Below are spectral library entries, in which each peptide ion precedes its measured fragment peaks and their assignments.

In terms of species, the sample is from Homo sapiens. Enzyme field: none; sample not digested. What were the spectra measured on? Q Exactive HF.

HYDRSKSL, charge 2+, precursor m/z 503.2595
(70.066, 396)
(72.081, 105)
(74.061, 43)
(83.706, 58)
(83.714, 49)
(84.045, 60)
(84.081, 871) imm(K-17)
(86.097, 109) imm(L/I)
(110.072, 736) imm(H)
(115.087, 51)
(129.102, 999)
(130.781, 30)
(130.793, 81)
(130.805, 56)
(136.076, 47) imm(Y)
(138.055, 29)
(141.102, 24)
(143.118, 33)
(147.113, 23)
(149.045, 60)
(167.055, 81)
(171.113, 19)
(173.081, 52)
(173.129, 23)
(183.113, 18)
(183.149, 18)
(186.087, 13)
(186.124, 18)
(195.113, 15)
(198.123, 11)
(200.139, 49)
(201.087, 15)
(201.123, 50) y2-18
(201.941, 14)
(202.978, 11)
(203.541, 12)
(204.087, 12)
(210.605, 13)
(215.166, 14)
(216.134, 19)
(219.134, 36) y2
(222.160, 16)
(226.119, 27)
(226.155, 143)
(239.096, 16)
(240.169, 13)
(257.198, 30)
(273.134, 97) a2
(281.051, 71)
(293.888, 12)
(297.193, 16)
(299.062, 308)
(301.130, 73) b2
(306.431, 13)
(317.081, 16)
(332.562, 13)
(344.977, 68)
(354.250, 29)
(359.028, 51)
(361.533, 13)
(365.979, 23)
(415.037, 77)
(416.155, 18) b3
(427.226, 37)
(441.279, 19)
(447.341, 16)
(467.257, 39)
(485.133, 23)
(485.173, 21)
(485.236, 17)
(485.267, 133)
(486.877, 23)
(494.749, 15) precursor-17(2+)
(496.326, 18)
(523.187, 22)
(530.419, 17)
(537.825, 19)
(545.740, 21)
(547.836, 24)
(549.545, 17)
(554.332, 18)
(560.468, 18)
(572.254, 19) b4
(578.305, 16)
(590.362, 30) y5
(628.625, 19)
(650.326, 22)
(705.388, 128) y6
(787.383, 74) b6
(868.450, 223) y7
(892.426, 134)
(987.487, 55)
Confidence: firm

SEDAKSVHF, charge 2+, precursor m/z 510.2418
(72.082, 621) imm(V)
(74.061, 77)
(83.658, 101)
(83.665, 95)
(83.671, 322)
(83.677, 189)
(84.045, 273) imm(E-18)
(84.082, 247) imm(K-17)
(86.097, 525)
(87.056, 73)
(101.072, 130)
(102.056, 187) imm(E)
(110.072, 476) imm(H)
(118.087, 125)
(120.081, 458) imm(F)
(123.081, 93)
(129.103, 501)
(130.712, 106)
(130.724, 93)
(130.735, 450)
(130.748, 181)
(132.103, 145)
(136.076, 826)
(159.077, 172)
(165.055, 120)
(165.103, 85)
(166.087, 179) y1
(171.076, 81)
(173.093, 116)
(175.120, 99)
(182.082, 385)
(183.113, 172)
(184.074, 168)
(189.088, 372) a2
(200.140, 75)
(201.088, 88)
(201.124, 214)
(213.087, 93)
(217.083, 410) b2
(217.093, 71)
(223.108, 74)
(223.156, 124)
(226.083, 92)
(230.114, 93)
(231.098, 81)
(241.082, 115)
(243.109, 117)
(251.151, 93)
(261.156, 142)
(269.114, 310)
(282.133, 176)
(303.146, 254) y2
(331.666, 127)
(332.109, 118) b3
(344.693, 70) y6(2+)
(396.716, 87)
(402.206, 187)
(413.705, 98)
(423.234, 71)
(426.198, 72)
(427.705, 114) b8(2+)
(428.738, 103)
(436.710, 95)
(437.748, 116)
(446.271, 111)
(463.805, 89)
(477.750, 87)
(481.819, 553)
(488.281, 183)
(489.248, 116) y4
(492.211, 239)
(501.240, 153) precursor-18(2+)
(521.252, 120)
(522.939, 116)
(523.299, 96)
(543.326, 85)
(563.258, 188)
(564.245, 204)
(576.277, 96)
(577.833, 87)
(580.998, 76)
(610.331, 83)
(617.331, 192)
(626.617, 83)
(632.372, 161)
(640.379, 590)
(653.857, 84)
(663.312, 180)
(688.381, 136) y6
(697.403, 463)
(728.414, 109)
(734.351, 117)
(745.384, 79)
(746.413, 310)
(769.422, 199)
(803.410, 162) y7
(815.749, 99)
(821.384, 102)
(1018.567, 582)
(1019.488, 999) precursor
Confidence: firm

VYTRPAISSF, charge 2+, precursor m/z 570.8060
(83.099, 55)
(83.706, 374)
(83.713, 198)
(84.045, 74)
(84.081, 431)
(84.844, 51)
(86.097, 669) imm(L/I)
(89.060, 55)
(94.288, 53)
(97.065, 68)
(100.112, 102)
(102.056, 70)
(103.386, 50)
(107.086, 58)
(108.361, 57)
(110.072, 68)
(120.081, 913) imm(F)
(129.102, 569)
(130.766, 80)
(130.777, 214)
(130.791, 522)
(130.802, 256)
(132.103, 56)
(135.057, 56)
(136.076, 656) imm(Y)
(137.367, 51)
(139.075, 65)
(147.076, 100) internal SS-28
(159.022, 51)
(159.312, 63)
(166.086, 999) y1
(169.098, 110) internal PA
(172.841, 56)
(173.129, 99)
(175.072, 148) internal SS
(210.735, 62)
(217.123, 116)
(222.157, 56)
(226.155, 66)
(235.107, 82) y2-18
(235.145, 438) a2
(235.662, 57)
(253.118, 537) y2
(260.792, 70)
(263.139, 128) b2
(294.273, 66)
(304.130, 131)
(345.145, 77)
(412.566, 67)
(421.220, 73) internal YTR
(492.571, 80)
(520.285, 147) b4
(521.296, 56)
(523.162, 191)
(565.796, 75)
(606.606, 85)
(688.379, 296) b6
(773.464, 563) a7
(783.441, 107) b7-18
(801.458, 494) b7
(860.495, 155) a8
(871.478, 111) b8-17
(878.475, 669) y8
(888.495, 714) b8
(957.519, 129) b9-18
(975.525, 131) b9
Confidence: firm

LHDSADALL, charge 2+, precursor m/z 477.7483
(70.066, 162)
(72.082, 88)
(74.061, 38)
(74.097, 28)
(83.718, 59)
(83.724, 19)
(84.082, 109)
(86.097, 999) imm(L/I)
(88.077, 48)
(100.113, 30)
(101.072, 33)
(102.056, 23)
(120.081, 140)
(123.081, 17)
(129.103, 130)
(130.798, 23)
(130.808, 60)
(130.822, 25)
(132.102, 292) y1
(143.118, 19)
(157.134, 67)
(166.062, 12)
(167.020, 108)
(167.083, 61)
(169.086, 17)
(177.113, 21)
(182.082, 11)
(182.093, 11)
(183.150, 10)
(185.129, 22)
(187.144, 13)
(199.097, 10)
(201.125, 10)
(219.136, 97)
(231.125, 16)
(233.133, 18)
(245.187, 31) y2
(251.151, 44) b2
(253.094, 16)
(271.144, 33)
(275.127, 10)
(277.120, 22)
(331.166, 67)
(340.126, 11) internal HDS
(364.207, 16)
(366.179, 20) b3
(401.189, 10)
(432.225, 13)
(440.296, 11)
(442.156, 12)
(442.234, 24)
(442.267, 12)
(443.135, 18)
(447.345, 12)
(460.169, 38)
(460.202, 19)
(460.244, 29)
(495.835, 263)
(523.234, 22)
(524.249, 14) b5
(595.330, 13)
(597.230, 17)
(625.050, 12)
(639.277, 54) b6
(682.317, 27) a7
(692.305, 27) b7-18
(710.312, 167) b7
(954.640, 184)
(969.656, 13)
Confidence: firm